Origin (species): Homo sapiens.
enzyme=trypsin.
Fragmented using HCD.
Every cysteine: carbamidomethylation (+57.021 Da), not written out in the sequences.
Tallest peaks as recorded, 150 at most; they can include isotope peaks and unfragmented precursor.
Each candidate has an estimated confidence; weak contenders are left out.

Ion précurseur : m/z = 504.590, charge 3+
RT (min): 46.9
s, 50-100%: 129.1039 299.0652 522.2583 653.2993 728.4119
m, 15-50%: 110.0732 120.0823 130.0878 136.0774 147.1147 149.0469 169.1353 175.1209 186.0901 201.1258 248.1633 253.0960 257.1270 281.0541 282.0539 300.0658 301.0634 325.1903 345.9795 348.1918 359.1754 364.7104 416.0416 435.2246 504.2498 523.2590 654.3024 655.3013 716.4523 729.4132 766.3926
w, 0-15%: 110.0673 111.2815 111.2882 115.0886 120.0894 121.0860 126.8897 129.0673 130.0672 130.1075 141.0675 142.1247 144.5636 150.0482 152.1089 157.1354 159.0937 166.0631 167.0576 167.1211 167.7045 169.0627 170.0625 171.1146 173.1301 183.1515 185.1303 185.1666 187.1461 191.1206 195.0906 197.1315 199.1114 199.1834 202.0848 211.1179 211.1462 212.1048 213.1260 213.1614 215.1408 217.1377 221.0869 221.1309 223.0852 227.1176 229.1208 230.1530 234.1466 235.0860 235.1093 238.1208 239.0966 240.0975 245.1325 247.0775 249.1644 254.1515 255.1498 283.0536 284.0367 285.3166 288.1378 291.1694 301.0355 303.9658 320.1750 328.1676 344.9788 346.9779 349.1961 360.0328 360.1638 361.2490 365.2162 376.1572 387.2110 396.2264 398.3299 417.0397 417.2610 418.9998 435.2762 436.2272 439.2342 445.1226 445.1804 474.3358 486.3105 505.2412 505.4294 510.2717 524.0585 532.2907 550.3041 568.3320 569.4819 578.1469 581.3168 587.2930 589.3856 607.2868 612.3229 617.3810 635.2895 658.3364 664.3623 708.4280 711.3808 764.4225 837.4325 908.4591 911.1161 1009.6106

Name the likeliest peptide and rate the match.
ANAFSIAALMSSGGSK - 0.99

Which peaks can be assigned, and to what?
- 120.08: F immonium
- 121.09: F immonium isotope
- 129.10: y1-H2O+
- 130.09: y1-NH3+
- 130.11: y1-H2O+ isotope
- 147.11: y1+
- 169.06: b2-NH3+
- 186.09: b2+
- 202.08: int. SGG
- 234.15: y2+
- 240.10: b3-NH3+
- 257.13: b3+
- 291.17: y3+
- 348.19: y4+
- 349.20: y4+ isotope
- 387.21: int. AALM
- 435.22: y5+
- 436.23: y5+ isotope
- 522.26: y6+
- 523.26: y6+ isotope
- 587.29: b6-NH3+
- 635.29: y7-H2O+
- 653.30: y7+
- 654.30: y7+ isotope
- 655.30: y7+ 2nd isotope
- 908.46: y10+